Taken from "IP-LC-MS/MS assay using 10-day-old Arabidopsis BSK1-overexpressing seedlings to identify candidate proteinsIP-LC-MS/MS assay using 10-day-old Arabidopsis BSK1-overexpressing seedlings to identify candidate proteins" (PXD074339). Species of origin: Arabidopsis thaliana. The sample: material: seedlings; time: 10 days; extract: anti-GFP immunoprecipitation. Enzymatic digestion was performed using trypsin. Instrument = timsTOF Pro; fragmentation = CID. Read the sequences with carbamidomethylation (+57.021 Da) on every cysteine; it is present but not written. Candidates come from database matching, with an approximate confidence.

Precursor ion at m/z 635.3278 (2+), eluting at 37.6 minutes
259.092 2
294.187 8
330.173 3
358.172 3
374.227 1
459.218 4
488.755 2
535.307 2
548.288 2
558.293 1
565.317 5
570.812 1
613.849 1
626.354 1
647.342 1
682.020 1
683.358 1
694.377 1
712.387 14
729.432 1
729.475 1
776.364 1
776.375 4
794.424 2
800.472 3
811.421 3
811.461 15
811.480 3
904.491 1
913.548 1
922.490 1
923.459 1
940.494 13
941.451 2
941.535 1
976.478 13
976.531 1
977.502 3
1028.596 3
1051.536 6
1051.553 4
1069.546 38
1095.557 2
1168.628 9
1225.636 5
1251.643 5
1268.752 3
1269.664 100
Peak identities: y2 294.187; y4 565.317; y5 712.387; y6 811.461; y7 940.494; y8 1069.546; y9 1168.628; b3 330.173; b4 459.218; b5 558.293; b8 976.478; b8 2+ 488.755; y4-NH3 548.288; y5-H2O 694.377; y6-NH3 794.424; y7-H2O 922.490; y7-NH3 923.459; y8-H2O 1051.536; precursor 1269.664
Match: TVEEVFRDFK (almost certain)
PTMs: none | Formula: C58H88N14O18 | Calculated monoisotopic mass: 1268.6401 Da | Precursor error: +0.7 ppm | Explained intensity: 79% | Bond coverage: 7 of 9 | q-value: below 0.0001 | Measured neutral mass: 1268.641 Da